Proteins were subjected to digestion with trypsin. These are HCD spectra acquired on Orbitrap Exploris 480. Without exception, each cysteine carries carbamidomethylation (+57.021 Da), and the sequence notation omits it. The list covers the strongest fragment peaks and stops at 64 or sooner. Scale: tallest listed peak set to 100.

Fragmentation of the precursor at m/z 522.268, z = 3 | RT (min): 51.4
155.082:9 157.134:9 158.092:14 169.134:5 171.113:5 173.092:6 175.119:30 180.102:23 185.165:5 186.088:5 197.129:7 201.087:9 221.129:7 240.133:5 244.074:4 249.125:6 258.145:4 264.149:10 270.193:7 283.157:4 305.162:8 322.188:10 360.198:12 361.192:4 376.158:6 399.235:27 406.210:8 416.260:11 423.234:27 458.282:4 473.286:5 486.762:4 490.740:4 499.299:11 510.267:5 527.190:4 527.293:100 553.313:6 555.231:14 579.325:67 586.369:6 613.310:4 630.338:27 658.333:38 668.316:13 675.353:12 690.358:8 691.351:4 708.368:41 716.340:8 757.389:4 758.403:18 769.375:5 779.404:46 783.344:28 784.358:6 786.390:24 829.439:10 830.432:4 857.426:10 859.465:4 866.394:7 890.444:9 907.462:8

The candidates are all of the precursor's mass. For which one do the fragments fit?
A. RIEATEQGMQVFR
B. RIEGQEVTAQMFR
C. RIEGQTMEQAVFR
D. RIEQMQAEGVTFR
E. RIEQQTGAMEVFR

D.

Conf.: firm
Fragment annotation: y1-NH3 = 158.092, int(AE-CO) = 173.092, y1 = 175.119, int(AE) = 201.087, int(TF-CO) = 221.129, int(GVT-H2O) = 240.133, int(TF) = 249.125, int(GVT) = 258.145, b4++ = 264.149, b2 = 270.193, y2-NH3 = 305.162, y2 = 322.188, b3 = 399.235, y3-NH3 = 406.210, y3 = 423.234, a4 = 499.299, b4-NH3 = 510.267, b4 = 527.293, y5 = 579.325, a5 = 630.338, b5 = 658.333, y6-H2O = 690.358, y6 = 708.368, y7 = 779.404, b6 = 786.390, a7 = 829.439, b7 = 857.426, y8 = 907.462